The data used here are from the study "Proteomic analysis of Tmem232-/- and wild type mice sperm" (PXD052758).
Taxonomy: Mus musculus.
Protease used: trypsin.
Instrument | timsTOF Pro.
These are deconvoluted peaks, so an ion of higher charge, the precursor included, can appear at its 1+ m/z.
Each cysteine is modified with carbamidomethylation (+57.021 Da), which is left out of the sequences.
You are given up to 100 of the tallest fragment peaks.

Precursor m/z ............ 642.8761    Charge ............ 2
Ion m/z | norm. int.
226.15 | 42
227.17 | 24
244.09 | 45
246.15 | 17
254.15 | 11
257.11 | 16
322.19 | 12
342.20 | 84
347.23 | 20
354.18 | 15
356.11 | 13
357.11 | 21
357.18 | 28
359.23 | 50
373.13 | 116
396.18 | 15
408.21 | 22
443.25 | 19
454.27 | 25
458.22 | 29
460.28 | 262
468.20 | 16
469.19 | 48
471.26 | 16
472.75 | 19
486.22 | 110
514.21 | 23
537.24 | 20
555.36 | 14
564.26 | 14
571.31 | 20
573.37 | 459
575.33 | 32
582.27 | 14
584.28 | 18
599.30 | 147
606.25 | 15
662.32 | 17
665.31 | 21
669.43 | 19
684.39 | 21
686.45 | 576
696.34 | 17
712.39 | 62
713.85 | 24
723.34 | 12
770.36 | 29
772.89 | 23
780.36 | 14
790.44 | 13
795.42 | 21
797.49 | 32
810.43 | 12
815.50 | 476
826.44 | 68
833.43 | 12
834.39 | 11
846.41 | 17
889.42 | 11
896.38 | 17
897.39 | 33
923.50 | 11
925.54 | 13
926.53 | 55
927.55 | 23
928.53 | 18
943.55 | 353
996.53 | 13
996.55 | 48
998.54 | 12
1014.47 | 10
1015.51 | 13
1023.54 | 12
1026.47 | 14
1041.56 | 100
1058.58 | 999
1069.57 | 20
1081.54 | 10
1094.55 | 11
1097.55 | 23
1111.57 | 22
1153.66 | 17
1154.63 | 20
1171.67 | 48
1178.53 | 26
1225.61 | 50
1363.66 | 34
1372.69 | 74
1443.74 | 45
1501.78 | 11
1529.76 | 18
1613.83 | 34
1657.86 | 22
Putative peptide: LIDQELITIAR
Assignment confidence: 0.99
Mods: none | Chemical formula: C57H101N15O18 | Precursor error: -5.6 ppm | Bonds covered: 9 of 10 | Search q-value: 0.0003 | Protein match: EF-hand domain-containing family member C2 (Efhc2, Q9D485) | Position in protein: 594-604 | Taxon: Mus musculus | Measured neutral mass: 1283.738 Da | Residues the ladder does not order: A10-R11
Peak identities:
b2 227.17
internal DQ 244.09
y2 246.15
b3 342.20
internal IDQ 357.18
internal DQE 373.13
y4 460.28
internal IDQE 486.22
y5-H2O 555.36
a5 571.31
y5 573.37
b5-NH3 582.27
b5 599.30
y6-NH3 669.43
a6 684.39
y6 686.45
b6 712.39
y7-H2O 797.49
y7 815.50
y8-H2O 925.54
b8 926.53
y8 943.55
y9-NH3 1041.56
y9 1058.58
y10-H2O 1153.66
y10-NH3 1154.63
y10 1171.67